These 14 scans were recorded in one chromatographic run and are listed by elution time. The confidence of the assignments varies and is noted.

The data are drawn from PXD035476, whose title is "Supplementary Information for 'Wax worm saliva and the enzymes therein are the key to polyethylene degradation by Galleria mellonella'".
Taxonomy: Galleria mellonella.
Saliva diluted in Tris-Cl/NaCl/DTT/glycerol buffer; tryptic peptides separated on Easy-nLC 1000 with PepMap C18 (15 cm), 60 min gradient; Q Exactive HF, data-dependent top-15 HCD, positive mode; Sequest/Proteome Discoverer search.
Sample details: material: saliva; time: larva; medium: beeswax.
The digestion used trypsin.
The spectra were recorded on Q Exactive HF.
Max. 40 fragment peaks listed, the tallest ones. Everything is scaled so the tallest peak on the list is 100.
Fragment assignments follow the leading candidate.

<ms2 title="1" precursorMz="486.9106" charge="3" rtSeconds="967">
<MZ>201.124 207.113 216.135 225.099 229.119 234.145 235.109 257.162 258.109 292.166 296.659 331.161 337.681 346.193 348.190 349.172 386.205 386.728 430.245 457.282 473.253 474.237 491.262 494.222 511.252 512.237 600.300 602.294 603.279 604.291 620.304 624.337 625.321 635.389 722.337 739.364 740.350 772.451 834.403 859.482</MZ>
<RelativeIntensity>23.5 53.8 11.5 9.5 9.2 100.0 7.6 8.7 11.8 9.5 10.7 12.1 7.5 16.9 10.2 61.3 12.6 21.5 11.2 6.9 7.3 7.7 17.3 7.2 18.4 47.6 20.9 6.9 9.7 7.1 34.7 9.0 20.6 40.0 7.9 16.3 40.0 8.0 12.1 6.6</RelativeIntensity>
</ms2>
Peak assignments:
234.145	y2
349.172	y3
512.237	y4
625.321	y5
740.350	y6
235.109	b2
491.262	b4
620.304	b5
834.403	b7
216.135	y2-H2O
331.161	y3-H2O
494.222	y4-H2O
722.337	y6-H2O
473.253	b4-H2O
602.294	b5-H2O
603.279	b5-NH3
604.291	b10-H2O 2+
207.113	a2
201.124	internal EV-CO
229.119	internal EV
257.162	internal KQ
258.109	internal QE
292.166	internal YK
386.205	internal KQE
Plausible peptides:
* AYKQEVDLYN(deam)SK (prob. 98%)
Share of listed intensity explained: 71%

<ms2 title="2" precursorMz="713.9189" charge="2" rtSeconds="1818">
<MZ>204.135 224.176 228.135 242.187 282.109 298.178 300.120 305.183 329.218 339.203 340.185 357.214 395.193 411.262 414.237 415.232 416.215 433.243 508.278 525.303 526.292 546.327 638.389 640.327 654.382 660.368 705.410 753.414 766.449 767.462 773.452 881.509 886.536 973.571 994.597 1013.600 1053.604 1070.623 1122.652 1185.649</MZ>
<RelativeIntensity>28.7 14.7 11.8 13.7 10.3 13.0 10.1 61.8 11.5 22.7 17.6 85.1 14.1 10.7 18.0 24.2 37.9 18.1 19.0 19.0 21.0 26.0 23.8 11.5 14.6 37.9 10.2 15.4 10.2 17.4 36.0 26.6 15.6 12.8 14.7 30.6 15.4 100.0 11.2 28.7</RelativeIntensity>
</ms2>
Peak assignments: no ion series assigned
Plausible peptides: unknown

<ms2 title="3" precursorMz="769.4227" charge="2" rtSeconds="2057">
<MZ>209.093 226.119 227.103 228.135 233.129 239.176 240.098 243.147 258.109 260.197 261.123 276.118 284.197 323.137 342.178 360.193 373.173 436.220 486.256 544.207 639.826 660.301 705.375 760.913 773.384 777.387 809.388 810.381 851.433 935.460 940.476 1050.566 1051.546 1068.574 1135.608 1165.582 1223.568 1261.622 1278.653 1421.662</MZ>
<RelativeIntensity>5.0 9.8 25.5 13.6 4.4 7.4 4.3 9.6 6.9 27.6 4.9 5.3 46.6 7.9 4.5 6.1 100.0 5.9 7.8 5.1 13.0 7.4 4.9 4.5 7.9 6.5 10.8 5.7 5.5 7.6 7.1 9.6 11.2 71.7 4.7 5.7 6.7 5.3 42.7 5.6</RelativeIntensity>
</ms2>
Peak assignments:
260.197	y2
486.256	y8 2+
1068.574	y9
228.135	b2
342.178	b3
1278.653	b11
639.826	b11 2+
1050.566	y9-H2O
1051.546	y9-NH3
1261.622	b11-NH3
760.913	precursor-NH3 2+
Plausible peptides:
* LNNKPFTVNIDIK, carrying a sodium ion in place of a proton (+21.982 Da) at an undetermined site (prob. 40%)

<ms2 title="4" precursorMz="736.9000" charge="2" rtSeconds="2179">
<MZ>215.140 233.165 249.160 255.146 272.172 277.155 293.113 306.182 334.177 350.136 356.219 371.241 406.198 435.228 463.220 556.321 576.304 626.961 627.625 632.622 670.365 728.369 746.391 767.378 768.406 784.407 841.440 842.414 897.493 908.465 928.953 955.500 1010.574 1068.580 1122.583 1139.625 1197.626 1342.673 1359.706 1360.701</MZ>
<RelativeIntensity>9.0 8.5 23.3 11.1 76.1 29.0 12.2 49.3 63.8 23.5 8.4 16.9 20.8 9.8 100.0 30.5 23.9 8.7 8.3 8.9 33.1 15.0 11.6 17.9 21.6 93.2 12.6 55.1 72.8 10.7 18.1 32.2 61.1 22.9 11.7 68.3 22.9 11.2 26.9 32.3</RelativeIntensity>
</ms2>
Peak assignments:
272.172	y2
371.241	y3
556.321	y5
670.365	y6
784.407	y7
897.493	y8
1010.574	y9
1139.625	y10
334.177	b2
463.220	b3
576.304	b4
255.146	y2-NH3
767.378	y7-NH3
1122.583	y10-NH3
306.182	a2
435.228	a3
293.113	internal YE
356.219	internal ELL
406.198	internal YEL
Plausible peptides:
* (cam)-IYELLNNGQVPR (prob. 35%)
* IYE(cam)LLNNGQVPR (prob. 5%)

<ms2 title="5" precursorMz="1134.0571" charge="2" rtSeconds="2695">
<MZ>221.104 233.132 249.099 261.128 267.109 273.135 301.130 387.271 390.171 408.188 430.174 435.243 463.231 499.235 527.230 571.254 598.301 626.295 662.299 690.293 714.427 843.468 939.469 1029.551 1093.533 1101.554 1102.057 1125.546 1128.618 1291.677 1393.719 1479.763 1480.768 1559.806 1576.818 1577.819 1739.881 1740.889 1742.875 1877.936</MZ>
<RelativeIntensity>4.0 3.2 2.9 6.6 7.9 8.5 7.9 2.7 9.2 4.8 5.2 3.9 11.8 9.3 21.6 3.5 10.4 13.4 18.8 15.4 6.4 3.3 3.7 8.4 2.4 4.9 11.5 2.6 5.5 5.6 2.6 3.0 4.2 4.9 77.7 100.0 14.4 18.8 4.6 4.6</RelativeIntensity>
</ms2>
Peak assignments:
387.271	y3
714.427	y6
843.468	y7
1029.551	y8
1128.618	y9
1291.677	y10
1479.763	y12
1576.818	y13
1739.881	y14
261.128	b2
390.171	b3
527.230	b4
690.293	b5
463.231	b4-CH4SO
626.295	b5-CH4SO
233.132	a2
499.235	a4
662.299	a5
1101.554	precursor-CH4SO 2+
249.099	internal EH-H2O
267.109	internal EH
273.135	internal HY-CO
301.130	internal HY
430.174	internal EHY
1102.057	precursor-CH4SO 2+ M+1
1480.768	y12 M+1
1577.819	y13 M+1
1740.889	y14 M+1
Plausible peptides:
* M(ox)LEHYPSTYVWENNVVIR picked at isotope +1 (prob. 99%)
Share of listed intensity explained: 89%
Protein: Acidic juvenile hormone-suppressible protein 1 (LOC113516266, A0ABM3N002)

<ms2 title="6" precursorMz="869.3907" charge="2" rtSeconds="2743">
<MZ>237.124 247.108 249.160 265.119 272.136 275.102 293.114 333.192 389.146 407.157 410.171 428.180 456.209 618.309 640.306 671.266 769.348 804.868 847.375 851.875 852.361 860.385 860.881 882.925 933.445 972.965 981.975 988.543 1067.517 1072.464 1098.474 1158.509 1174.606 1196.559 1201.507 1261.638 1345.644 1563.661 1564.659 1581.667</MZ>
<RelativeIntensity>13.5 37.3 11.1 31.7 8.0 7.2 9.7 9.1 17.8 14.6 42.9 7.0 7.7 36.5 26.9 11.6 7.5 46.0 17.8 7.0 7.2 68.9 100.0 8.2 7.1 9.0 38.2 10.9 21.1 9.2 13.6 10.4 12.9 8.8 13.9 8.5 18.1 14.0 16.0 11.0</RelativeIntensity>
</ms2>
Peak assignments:
640.306	y5
769.348	y6
1067.517	y9
804.868	y13 2+
293.114	b2
407.157	b3
671.266	b5
1098.474	b9
1563.661	b13
272.136	y2-NH3
1201.507	y10-NH3
275.102	b2-H2O
389.146	b3-H2O
265.119	a2
860.385	precursor-H2O 2+
860.881	precursor-NH3 2+
1564.659	b13 M+1
Plausible peptides:
* EYNIEANIESYTNR, carrying a sodium ion in place of a proton (+21.982 Da) at an undetermined site (prob. 90%)
Protein: Hexamerin S (HexS, A0A3G1T1T9)

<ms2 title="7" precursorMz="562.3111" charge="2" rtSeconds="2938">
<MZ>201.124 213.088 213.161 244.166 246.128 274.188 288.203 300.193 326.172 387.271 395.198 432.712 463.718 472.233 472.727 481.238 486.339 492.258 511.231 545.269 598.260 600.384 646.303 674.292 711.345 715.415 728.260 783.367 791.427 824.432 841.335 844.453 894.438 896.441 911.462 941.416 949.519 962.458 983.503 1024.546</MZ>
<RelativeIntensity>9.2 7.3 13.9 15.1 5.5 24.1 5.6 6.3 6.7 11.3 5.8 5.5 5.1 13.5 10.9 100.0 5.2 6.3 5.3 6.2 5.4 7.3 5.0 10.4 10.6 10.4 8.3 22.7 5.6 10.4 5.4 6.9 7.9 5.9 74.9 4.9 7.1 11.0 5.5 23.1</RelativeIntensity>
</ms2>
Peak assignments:
598.260	y4
711.345	y5
824.432	y6
911.462	y7
1024.546	y8
213.161	b2
300.193	b3
791.427	b7
894.438	y7-NH3
Plausible peptides:
* VLSLLENWK plus a sodium ion in place of a proton (+21.982 Da), site not determined (prob. 90%)
Protein: Arylphorin (LOC113516268, Q24995)

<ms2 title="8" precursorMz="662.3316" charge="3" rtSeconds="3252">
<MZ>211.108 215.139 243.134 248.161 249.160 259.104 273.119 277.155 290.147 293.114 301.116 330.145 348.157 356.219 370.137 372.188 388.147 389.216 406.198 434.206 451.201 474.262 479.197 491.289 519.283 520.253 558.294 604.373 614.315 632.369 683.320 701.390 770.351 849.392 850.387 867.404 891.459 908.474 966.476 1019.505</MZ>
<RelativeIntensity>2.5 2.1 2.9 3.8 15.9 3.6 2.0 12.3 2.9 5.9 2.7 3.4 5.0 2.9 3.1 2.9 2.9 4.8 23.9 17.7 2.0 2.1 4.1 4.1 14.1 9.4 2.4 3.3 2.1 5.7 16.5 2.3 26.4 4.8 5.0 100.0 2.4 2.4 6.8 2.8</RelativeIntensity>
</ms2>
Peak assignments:
290.147	y2
389.216	y3
520.253	y4
683.320	y5
770.351	y6
867.404	y7
434.206	y7 2+
966.476	y8
277.155	b2
406.198	b3
519.283	b4
632.369	b5
1019.505	b9
273.119	y2-NH3
372.188	y3-NH3
849.392	y7-H2O
850.387	y7-NH3
701.390	b6-H2O
249.160	a2
491.289	a4
604.373	a5
215.139	internal EL-CO
243.134	internal EL
293.114	internal YE
301.116	internal N(deam)GQ
330.145	internal PSY-H2O
348.157	internal PSY
356.219	internal ELL
388.147	internal SN(deam)GQ
479.197	internal PSYM
Plausible peptides:
* IYELLSN(deam)GQVPSYMVDR (prob. 95%)
Share of listed intensity explained: 92%
Protein: Arylphorin (LOC113516268, Q24995)

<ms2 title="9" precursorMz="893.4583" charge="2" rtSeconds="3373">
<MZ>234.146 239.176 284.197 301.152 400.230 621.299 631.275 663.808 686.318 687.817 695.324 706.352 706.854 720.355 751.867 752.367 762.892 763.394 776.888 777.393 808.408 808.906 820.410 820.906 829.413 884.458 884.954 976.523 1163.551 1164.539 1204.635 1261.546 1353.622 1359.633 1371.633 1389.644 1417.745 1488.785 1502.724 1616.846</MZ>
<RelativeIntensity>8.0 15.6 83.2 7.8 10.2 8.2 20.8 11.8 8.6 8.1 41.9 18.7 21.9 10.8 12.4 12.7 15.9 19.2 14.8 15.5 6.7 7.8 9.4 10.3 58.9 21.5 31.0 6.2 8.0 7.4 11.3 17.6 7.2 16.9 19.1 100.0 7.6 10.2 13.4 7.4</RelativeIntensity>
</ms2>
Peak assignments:
234.146	y2
1389.644	y12
695.324	y12 2+
1502.724	y13
751.867	y13 2+
808.408	y14 2+
284.197	b3
1371.633	y12-H2O
686.318	y12-H2O 2+
884.458	precursor-H2O 2+
884.954	precursor-NH3 2+
752.367	y13 2+ M+1
808.906	y14 2+ M+1
Plausible peptides:
* GLIIPEQGPYYGILSK plus a calcium ion in place of two protons (+37.947 Da), site not determined (prob. 40%)

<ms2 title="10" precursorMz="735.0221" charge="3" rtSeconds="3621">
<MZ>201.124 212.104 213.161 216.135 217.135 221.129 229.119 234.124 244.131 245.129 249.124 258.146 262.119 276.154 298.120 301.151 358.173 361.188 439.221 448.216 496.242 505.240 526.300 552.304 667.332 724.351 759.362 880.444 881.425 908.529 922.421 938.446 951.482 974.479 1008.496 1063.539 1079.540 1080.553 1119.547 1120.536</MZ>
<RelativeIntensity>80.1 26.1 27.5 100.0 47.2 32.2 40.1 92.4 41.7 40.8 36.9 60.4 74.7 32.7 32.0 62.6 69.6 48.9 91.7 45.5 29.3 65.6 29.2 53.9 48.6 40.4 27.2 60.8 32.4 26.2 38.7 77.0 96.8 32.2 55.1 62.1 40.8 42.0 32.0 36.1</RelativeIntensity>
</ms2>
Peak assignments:
276.154	y2
439.221	y3
552.304	y4
667.332	y5
880.444	y7
951.482	y8
1079.540	y9
244.131	b2
358.173	b3
505.240	b4
938.446	b8
258.146	y2-H2O
216.135	a2
201.124	internal DL-CO
229.119	internal DL
234.124	internal NF-CO
262.119	internal NF
361.188	internal VNF
1080.553	y9 M+1
Plausible peptides:
* (cam)-SVNFVGNYWQANVDLYEK (prob. 70%)

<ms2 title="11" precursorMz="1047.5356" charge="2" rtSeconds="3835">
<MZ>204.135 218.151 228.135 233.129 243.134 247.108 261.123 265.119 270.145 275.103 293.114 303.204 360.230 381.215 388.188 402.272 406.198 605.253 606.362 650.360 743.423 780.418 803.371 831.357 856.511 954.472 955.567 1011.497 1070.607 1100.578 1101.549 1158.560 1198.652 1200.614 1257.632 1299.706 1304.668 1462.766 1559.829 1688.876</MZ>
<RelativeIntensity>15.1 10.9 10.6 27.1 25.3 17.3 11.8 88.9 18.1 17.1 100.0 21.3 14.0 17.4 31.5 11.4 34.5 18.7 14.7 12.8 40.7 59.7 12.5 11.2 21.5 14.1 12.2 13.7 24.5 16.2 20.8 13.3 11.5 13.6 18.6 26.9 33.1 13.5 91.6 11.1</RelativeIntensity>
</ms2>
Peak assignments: no ion series assigned
Plausible peptides: unassigned

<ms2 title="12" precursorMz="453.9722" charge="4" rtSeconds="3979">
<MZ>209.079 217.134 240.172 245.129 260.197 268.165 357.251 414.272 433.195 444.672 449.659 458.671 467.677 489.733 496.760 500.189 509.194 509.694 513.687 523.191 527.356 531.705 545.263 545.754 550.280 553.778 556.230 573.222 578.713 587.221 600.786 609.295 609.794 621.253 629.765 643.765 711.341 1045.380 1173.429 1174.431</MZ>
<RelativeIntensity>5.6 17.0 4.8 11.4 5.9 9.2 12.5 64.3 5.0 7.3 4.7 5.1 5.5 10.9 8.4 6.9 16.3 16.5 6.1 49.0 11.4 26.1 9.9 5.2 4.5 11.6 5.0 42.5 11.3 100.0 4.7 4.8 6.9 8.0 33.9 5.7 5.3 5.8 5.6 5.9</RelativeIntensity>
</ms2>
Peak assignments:
260.197	y2
357.251	y3
414.272	y4
527.356	y5
496.760	y9 2+
553.778	y10 2+
711.341	y12 2+
245.129	b2
1045.380	b8
1173.429	b9
545.263	y10-NH3 2+
609.295	y11-H2O 2+
609.794	y11-NH3 2+
217.134	a2
268.165	internal IGP
1174.431	b9 M+1
Plausible peptides:
* FPFWENGEQLIGPLK and a calcium ion in place of two protons (+37.947 Da), position not fixed by the fragments (prob. 90%)
Protein: Arylphorin (LOC113516268, Q24995)

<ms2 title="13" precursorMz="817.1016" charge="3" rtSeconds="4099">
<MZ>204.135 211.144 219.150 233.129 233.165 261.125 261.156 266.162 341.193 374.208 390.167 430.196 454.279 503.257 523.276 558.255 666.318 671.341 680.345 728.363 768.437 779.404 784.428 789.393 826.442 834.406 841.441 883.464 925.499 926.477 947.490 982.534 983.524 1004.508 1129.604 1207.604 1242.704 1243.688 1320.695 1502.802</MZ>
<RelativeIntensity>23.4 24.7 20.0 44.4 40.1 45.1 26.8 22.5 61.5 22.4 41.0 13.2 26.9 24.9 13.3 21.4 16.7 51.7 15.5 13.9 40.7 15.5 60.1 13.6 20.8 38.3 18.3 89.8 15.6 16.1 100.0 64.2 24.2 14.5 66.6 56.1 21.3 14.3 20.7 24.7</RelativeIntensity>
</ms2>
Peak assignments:
204.135	y1
341.193	y2
454.279	y3
768.437	y6
883.464	y7
982.534	y8
1129.604	y9
1502.802	y12
779.404	y19 3+
211.144	b2
671.341	b6
784.428	b7
947.490	b8
1207.604	b10
1320.695	b11
233.129	internal PY-CO
261.125	internal PY
374.208	internal IYP
390.167	internal PYE
430.196	internal DSNI
558.255	internal PAPYE
666.318	internal PYEIY
Plausible peptides:
* IPAPYEIYPYLFVDSNILHK(cam) (prob. 60%)
* IPAPYEIYPYLFVDSNILH(cam)K (prob. 15%)

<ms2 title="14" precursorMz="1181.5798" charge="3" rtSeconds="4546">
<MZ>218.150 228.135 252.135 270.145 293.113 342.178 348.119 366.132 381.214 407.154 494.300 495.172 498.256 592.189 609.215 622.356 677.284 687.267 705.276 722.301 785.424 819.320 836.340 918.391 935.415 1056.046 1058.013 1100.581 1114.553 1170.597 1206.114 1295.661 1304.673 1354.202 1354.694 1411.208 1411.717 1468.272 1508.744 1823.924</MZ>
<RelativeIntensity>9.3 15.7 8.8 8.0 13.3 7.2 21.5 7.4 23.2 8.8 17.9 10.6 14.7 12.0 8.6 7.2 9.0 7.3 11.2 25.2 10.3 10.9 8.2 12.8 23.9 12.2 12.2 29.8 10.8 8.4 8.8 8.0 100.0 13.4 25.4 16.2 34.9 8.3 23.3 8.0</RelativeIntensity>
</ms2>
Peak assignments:
218.150	y2
381.214	y3
494.300	y4
622.356	y5
785.424	y6
1100.581	y9
1056.046	y17 2+
1304.673	y22 2+
1354.202	y23 2+
1411.208	y24 2+
366.132	b3
495.172	b4
609.215	b5
722.301	b6
836.340	b7
935.415	b8
1354.694	y11-NH3
1295.661	y22-H2O 2+
348.119	b3-H2O
592.189	b5-NH3
705.276	b6-NH3
819.320	b7-NH3
918.391	b8-NH3
228.135	internal NL
252.135	internal PTA-H2O
270.145	internal PTA
293.113	internal YE
342.178	internal NLN
407.154	internal YEN
498.256	internal PTALD
1411.717	y24 2+ M+1
Plausible peptides:
* N(deam)SYENLNVPTALDFYQTSLRDPAFYQLYAK (prob. 85%)
Share of listed intensity explained: 85%
Protein: Arylphorin-like (LOC113516215, A0ABM3N0F0)